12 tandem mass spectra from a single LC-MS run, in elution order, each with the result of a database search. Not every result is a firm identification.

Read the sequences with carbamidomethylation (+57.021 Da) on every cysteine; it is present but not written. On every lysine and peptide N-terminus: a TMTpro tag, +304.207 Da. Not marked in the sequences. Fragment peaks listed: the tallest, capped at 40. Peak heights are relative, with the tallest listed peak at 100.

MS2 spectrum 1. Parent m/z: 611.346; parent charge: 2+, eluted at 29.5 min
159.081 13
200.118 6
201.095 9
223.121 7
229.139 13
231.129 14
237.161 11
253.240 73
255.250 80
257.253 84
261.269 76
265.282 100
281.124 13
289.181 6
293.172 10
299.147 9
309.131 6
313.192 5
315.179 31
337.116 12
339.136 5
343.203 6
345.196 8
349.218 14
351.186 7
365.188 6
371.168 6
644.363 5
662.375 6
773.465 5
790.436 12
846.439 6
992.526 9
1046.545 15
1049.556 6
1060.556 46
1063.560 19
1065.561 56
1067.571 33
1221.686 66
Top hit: AQGTQVTGR, 0.65
Labelled peaks: 315.179 -> y3-H2O, 351.186 -> y7-NH3(2+), 644.363 -> b4-H2O, 662.375 -> b4, 790.436 -> b5, 846.439 -> y8, 1221.686 -> prec

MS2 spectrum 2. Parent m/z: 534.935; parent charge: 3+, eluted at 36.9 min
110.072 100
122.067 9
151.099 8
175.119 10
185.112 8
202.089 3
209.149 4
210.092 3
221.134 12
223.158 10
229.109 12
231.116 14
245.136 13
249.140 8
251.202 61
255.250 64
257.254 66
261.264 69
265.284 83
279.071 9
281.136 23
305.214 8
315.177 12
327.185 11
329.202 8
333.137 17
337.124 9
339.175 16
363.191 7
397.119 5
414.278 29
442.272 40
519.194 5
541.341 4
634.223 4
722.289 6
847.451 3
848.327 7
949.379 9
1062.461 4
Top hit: HVLTGS[Dehydrated]ADNSCR, 0.55; else HVLT[Dehydrated]GSADNSCR, 0.20
Labelled peaks, taking the likeliest candidate: 110.072 -> Imm-H, 175.119 -> y1, 305.214 -> intact tag, 414.278 -> a1, 442.272 -> b1, 519.194 -> y4-NH3, 541.341 -> b2, 634.223 -> y5-NH3, 722.289 -> y6, 848.327 -> y8, 949.379 -> y9, 1062.461 -> y10

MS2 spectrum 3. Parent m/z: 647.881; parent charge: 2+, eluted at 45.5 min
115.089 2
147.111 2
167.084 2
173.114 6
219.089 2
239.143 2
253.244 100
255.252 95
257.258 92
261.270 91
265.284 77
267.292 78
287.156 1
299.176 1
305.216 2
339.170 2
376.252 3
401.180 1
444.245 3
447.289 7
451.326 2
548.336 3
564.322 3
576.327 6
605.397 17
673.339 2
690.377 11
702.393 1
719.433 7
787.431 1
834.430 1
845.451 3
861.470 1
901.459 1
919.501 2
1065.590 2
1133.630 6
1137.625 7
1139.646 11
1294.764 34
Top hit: AAENPGK, 0.85
Elemental formula: C44[13C]14H97N11[15N]4O17; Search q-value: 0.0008; Specificity: one end was not made by the enzyme; Residues whose order the peaks leave open: none
Labelled peaks: 305.216 -> intact tag, 376.252 -> b1, 447.289 -> b2, 451.326 -> y1, 548.336 -> a3, 576.327 -> b3, 605.397 -> y3, 673.339 -> b4-NH3, 690.377 -> b4, 719.433 -> y4, 787.431 -> b5, 919.501 -> y6, 1294.764 -> prec

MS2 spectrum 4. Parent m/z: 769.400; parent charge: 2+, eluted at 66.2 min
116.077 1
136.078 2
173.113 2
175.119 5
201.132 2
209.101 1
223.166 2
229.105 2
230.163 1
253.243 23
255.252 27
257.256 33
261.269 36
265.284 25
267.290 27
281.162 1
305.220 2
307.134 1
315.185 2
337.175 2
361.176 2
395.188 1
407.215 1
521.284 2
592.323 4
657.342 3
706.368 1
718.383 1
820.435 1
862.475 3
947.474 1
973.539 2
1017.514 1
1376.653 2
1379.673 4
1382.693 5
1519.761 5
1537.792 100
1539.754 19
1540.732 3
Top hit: SEAPMSQLQSR, 0.60
Labelled peaks: 175.119 -> y1, 521.284 -> b2, 592.323 -> b3, 718.383 -> y6, 1017.514 -> y9, 1537.792 -> prec

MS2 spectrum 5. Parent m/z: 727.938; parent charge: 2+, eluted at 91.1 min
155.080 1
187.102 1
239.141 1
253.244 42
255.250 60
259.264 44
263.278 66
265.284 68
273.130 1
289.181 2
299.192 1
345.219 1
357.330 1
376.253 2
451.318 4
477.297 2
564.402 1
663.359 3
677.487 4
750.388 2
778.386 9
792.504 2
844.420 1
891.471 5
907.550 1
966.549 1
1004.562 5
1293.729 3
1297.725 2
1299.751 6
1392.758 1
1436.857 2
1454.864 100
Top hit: ATADDLIK, 0.90
Elemental formula: C52[13C]14H113N11[15N]4O20; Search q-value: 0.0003; Protein: DNA damage-binding protein 1 (Ddb1, A0A9J7FL88); Specificity: one end was not made by the enzyme; Residues whose order the peaks leave open: none
Labelled peaks: 376.253 -> b1, 451.318 -> y1, 477.297 -> b2, 564.402 -> y2, 663.359 -> b4, 677.487 -> y3, 750.388 -> a5, 778.386 -> b5, 792.504 -> y4, 891.471 -> b6, 907.550 -> y5, 1004.562 -> b7, 1454.864 -> prec

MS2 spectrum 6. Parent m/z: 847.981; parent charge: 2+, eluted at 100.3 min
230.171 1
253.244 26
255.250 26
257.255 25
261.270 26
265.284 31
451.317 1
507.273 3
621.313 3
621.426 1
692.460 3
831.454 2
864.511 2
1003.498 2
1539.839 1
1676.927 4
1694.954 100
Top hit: SDNPLGDAGLK, 0.90
Elemental formula: C61[13C]14H125N15[15N]4O24; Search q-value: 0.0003; Protein: Ribonuclease inhibitor (Rnh1, A0A061IDQ0); Specificity: one end was not made by the enzyme; Residues whose order the peaks leave open: S1-D2, P4-L5, G6-D7, G9-L10
Labelled peaks: 451.317 -> y1, 507.273 -> b2, 621.313 -> b3, 621.426 -> y3, 692.460 -> y4, 831.454 -> b5, 864.511 -> y6, 1003.498 -> b7, 1694.954 -> prec

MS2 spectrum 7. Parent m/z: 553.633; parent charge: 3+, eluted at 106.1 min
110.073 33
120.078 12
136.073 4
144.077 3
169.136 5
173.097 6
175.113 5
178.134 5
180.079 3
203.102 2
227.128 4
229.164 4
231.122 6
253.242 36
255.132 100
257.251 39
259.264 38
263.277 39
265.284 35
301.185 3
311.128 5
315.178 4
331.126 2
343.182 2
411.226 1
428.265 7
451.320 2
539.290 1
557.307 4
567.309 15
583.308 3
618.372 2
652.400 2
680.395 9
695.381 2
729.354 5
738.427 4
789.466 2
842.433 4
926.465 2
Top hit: FDLHIGDEPVGR, 0.75
Labelled peaks: 110.073 -> Imm-H, 120.078 -> Imm-F, 428.265 -> y4, 539.290 -> y5-H2O, 557.307 -> y5, 567.309 -> b2, 652.400 -> a3, 680.395 -> b3, 729.354 -> y7, 842.433 -> y8

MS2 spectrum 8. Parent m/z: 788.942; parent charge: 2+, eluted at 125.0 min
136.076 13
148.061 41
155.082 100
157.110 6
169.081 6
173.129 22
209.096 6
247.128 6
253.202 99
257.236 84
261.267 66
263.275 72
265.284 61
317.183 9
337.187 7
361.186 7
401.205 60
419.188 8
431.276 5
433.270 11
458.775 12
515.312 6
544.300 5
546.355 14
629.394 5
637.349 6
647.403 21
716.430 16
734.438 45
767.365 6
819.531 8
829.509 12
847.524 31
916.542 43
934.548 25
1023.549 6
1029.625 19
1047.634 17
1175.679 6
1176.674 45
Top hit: QITSISIEPGVE, 0.99
Elemental formula: C63[13C]7H118N14[15N]2O24; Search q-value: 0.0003; Specificity: one end was not made by the enzyme; Residues whose order the peaks leave open: P9-G10
Labelled peaks: 148.061 -> y1, 247.128 -> y2, 401.205 -> y4, 433.270 -> b1, 546.355 -> b2, 629.394 -> b3-H2O, 647.403 -> b3, 716.430 -> b4-H2O, 734.438 -> b4, 829.509 -> b5-H2O, 847.524 -> b5, 916.542 -> b6-H2O, 934.548 -> b6, 1029.625 -> b7-H2O, 1047.634 -> b7, 1176.674 -> b8

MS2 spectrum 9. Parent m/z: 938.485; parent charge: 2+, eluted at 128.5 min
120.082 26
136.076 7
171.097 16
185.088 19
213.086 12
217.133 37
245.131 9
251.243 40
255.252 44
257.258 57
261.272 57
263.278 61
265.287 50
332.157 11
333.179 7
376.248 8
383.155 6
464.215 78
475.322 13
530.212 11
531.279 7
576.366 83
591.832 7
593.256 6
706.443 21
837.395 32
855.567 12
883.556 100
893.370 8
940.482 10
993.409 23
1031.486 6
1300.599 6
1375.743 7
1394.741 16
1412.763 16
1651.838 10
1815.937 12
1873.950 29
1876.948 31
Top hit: AVTPPLPDSTEPFSN, 0.85
Elemental formula: C78[13C]7H131N17[15N]2O28; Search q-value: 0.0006; Specificity: one end was not made by the enzyme; Residues whose order the peaks leave open: P4-L6, P7-T10, P12-N15
Labelled peaks: 120.082 -> Imm-F, 376.248 -> b1, 464.215 -> y4, 475.322 -> b2, 530.212 -> internal PDSTE, 576.366 -> b3, 593.256 -> y5, 855.567 -> a6, 883.556 -> b6, 993.409 -> y9, 1300.599 -> y12, 1394.741 -> b11-H2O, 1412.763 -> b11

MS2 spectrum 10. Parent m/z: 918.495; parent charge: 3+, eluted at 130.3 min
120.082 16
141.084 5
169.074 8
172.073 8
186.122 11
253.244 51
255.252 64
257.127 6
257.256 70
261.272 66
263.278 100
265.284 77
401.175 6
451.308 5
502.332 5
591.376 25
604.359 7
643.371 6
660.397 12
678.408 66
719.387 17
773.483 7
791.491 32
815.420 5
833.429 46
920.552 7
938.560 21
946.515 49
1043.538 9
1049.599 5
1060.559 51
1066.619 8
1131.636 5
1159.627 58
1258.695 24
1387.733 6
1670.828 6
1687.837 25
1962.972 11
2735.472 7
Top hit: LGEDNINVVEGNEQFISAS[Dehydrated]K, 0.85
Elemental formula: C108[13C]14H195N27[15N]4O40; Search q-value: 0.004; Protein: Serine protease 1 (PRSS1, P00760); Residues whose order the peaks leave open: L1-E3, G11-E13, A18-K20
Labelled peaks: 120.082 -> Imm-F, 172.073 -> internal GN, 502.332 -> y2-H2O, 591.376 -> y3, 604.359 -> b3, 660.397 -> y4-H2O, 678.408 -> y4, 719.387 -> b4, 773.483 -> y5-H2O, 791.491 -> y5, 815.420 -> b5-H2O, 833.429 -> b5, 920.552 -> y6-H2O, 938.560 -> y6, 946.515 -> b6, 1043.538 -> b7-NH3, 1049.599 -> y7-NH3, 1060.559 -> b7, 1066.619 -> y7, 1131.636 -> a8, 1159.627 -> b8, 1258.695 -> b9, 1387.733 -> b10, 1670.828 -> b13-NH3, 1687.837 -> b13, 1962.972 -> b15

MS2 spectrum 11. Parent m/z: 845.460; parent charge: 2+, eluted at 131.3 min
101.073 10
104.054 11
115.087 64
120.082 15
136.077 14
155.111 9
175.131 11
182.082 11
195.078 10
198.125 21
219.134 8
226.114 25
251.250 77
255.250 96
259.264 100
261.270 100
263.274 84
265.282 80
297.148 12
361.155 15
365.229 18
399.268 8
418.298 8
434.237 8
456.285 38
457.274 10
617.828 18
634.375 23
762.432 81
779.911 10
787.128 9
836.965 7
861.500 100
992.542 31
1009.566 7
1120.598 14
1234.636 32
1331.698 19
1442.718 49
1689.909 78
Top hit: LTDQVMQNPQVL, 0.99
Elemental formula: C67[13C]7H125N17[15N]2O23S; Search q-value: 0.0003; Specificity: one end was not made by the enzyme; Residues whose order the peaks leave open: T2-D3, Q10-L12
Labelled peaks: 104.054 -> Imm-M, 418.298 -> b1, 456.285 -> y4, 634.375 -> b3, 762.432 -> b4, 861.500 -> b5, 992.542 -> b6, 1120.598 -> b7, 1234.636 -> b8, 1331.698 -> b9, 1442.718 -> b10-NH3, 1689.909 -> prec

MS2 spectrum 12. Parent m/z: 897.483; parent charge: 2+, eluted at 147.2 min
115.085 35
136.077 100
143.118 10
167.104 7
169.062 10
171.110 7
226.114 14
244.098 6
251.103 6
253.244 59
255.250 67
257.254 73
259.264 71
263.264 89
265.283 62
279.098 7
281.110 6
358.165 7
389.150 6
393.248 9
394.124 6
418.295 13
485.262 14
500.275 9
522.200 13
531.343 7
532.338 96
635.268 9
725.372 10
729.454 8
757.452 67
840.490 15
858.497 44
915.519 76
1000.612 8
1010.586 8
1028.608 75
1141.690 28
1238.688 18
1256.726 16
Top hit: LNPQTGLIDYDQL, 0.99
Elemental formula: C74[13C]7H129N17[15N]2O26; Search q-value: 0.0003; Specificity: one end was not made by the enzyme; Residues whose order the peaks leave open: P3-Q4, Y10-L13
Labelled peaks: 136.077 -> Imm-Y, 251.103 -> internal DY-CO, 279.098 -> internal DY, 358.165 -> y3-NH3, 394.124 -> internal DYD, 418.295 -> b1, 532.338 -> b2, 635.268 -> y5-H2O, 729.454 -> a4, 757.452 -> b4, 840.490 -> b5-H2O, 858.497 -> b5, 915.519 -> b6, 1000.612 -> a7, 1010.586 -> b7-H2O, 1028.608 -> b7, 1141.690 -> b8, 1238.688 -> b9-H2O, 1256.726 -> b9

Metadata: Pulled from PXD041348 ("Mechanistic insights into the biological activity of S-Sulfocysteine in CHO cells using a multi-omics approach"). The sample material stems from Cricetulus griseus. Sample conditions: run type: fraction series; strain: CHO-K1 GS; material: cells; extract: tryptic peptides, high pH reversed-phase fraction; fraction: fraction 2. Digested with trypsin. Acquisition was done on timsTOF Pro.